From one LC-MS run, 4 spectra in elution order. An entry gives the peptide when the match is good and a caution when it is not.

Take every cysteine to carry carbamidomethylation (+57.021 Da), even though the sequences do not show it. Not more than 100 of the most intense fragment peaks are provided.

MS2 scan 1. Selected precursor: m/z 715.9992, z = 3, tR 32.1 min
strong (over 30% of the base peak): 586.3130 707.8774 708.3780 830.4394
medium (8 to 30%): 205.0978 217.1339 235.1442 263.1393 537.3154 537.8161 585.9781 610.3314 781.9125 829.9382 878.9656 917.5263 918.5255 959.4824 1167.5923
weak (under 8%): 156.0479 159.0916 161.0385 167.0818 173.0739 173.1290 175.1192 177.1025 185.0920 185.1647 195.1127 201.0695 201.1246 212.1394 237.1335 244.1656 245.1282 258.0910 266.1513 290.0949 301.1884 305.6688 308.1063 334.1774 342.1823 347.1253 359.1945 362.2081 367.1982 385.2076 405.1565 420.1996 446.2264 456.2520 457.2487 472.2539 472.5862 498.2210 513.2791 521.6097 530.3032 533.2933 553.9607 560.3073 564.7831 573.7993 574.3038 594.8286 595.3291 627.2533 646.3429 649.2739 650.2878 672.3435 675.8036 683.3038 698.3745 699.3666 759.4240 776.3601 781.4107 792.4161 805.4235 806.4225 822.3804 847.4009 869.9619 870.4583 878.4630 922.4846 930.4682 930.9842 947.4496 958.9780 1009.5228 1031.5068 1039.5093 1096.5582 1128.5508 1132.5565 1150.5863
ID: unidentified

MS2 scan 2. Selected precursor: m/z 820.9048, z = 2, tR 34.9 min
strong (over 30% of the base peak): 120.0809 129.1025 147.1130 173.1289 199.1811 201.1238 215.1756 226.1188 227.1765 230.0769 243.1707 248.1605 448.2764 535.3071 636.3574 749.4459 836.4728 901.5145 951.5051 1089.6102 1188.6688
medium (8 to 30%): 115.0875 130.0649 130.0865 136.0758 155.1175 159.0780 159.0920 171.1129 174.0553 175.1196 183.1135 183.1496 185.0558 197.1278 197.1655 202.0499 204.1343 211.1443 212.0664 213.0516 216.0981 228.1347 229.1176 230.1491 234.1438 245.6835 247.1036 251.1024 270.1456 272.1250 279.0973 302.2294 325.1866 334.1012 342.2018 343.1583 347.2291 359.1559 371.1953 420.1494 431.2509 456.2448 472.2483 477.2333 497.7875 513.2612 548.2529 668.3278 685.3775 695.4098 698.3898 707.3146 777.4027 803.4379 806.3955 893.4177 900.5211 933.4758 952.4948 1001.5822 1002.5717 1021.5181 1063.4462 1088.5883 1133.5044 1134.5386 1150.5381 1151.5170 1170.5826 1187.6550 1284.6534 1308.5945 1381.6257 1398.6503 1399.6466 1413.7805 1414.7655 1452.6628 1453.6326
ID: no reliable match

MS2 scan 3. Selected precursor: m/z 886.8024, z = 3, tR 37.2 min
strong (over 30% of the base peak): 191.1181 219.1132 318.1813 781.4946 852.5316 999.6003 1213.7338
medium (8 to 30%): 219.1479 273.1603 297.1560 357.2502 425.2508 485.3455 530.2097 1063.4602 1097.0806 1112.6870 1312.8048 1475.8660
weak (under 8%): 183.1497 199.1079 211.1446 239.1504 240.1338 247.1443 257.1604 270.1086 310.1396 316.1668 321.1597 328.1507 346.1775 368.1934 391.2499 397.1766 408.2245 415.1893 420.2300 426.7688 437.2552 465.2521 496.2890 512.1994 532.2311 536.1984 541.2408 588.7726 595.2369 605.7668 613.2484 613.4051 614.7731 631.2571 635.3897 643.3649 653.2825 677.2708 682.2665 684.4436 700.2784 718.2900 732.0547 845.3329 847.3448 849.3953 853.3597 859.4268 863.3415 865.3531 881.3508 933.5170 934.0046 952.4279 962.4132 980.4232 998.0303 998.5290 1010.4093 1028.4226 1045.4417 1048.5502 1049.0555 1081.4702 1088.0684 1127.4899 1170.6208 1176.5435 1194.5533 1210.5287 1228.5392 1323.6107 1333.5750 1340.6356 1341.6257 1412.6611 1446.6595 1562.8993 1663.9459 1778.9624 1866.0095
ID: none found

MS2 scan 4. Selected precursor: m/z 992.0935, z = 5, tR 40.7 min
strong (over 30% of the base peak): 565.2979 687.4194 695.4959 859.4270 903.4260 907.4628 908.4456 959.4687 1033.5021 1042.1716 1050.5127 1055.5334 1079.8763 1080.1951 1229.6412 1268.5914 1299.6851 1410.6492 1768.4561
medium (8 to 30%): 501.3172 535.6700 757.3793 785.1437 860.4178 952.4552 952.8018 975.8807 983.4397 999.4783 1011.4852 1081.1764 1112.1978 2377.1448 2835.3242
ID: unassigned

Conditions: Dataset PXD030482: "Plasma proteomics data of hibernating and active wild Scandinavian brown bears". The sample analysed here came from Ursus arctos arctos. EDTA plasma denatured with deoxycholate, reduced, alkylated, 50K MWCO filtration, permeate trypsin digested, StageTip desalted; nanoLC (C18, 60 min gradient) Q Exactive HF, data-dependent top-20 HCD, positive mode. The peptides result from digestion with trypsin. Instrument and fragmentation method: Q Exactive HF, HCD.